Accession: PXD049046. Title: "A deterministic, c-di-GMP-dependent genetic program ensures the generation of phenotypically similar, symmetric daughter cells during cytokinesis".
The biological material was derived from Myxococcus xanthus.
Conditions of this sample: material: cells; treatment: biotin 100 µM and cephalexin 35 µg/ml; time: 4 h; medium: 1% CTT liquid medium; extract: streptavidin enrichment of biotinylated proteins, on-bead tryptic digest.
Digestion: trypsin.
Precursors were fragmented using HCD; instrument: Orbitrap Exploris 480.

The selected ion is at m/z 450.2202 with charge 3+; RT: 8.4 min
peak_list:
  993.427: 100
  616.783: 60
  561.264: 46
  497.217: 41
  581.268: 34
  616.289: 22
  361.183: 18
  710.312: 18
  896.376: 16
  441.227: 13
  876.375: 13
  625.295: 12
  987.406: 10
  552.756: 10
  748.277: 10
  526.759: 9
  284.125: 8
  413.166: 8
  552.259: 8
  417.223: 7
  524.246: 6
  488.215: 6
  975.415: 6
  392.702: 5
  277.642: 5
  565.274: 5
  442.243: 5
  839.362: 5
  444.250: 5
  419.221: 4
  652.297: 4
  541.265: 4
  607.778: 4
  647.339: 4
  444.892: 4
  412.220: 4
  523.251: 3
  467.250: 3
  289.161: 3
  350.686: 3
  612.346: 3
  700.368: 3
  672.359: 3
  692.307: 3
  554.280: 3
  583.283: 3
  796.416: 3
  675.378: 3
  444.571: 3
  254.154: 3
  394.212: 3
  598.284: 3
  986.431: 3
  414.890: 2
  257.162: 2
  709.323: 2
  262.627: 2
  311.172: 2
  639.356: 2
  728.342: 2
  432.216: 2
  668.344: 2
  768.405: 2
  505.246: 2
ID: VQKPGEEGYDAR
Confidence: 0.99
Theoretical neutral mass: 1347.6419 Da | Matched intensity: 71% | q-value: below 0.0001 | Order not shown by the fragments: A11-R12
Fragment ions: internal QK 257.162; y_4²⁺ 262.627; internal PGE 284.125; b_6-H2O²⁺ 311.172; y_3 361.183; internal KPGE 412.220; internal PGEE 413.166; y_9-H2O²⁺ 488.215; y_9²⁺ 497.217; y_4 524.246; b_10²⁺ 552.259; y_10-NH3²⁺ 552.756; y_10²⁺ 561.264; y_5 581.268; y_11-H2O²⁺ 616.289; y_11-NH3²⁺ 616.783; y_11²⁺ 625.295; y_6-H2O 692.307; y_6 710.312; y_7 839.362; y_8 896.376; y_9-H2O 975.415; y_9 993.427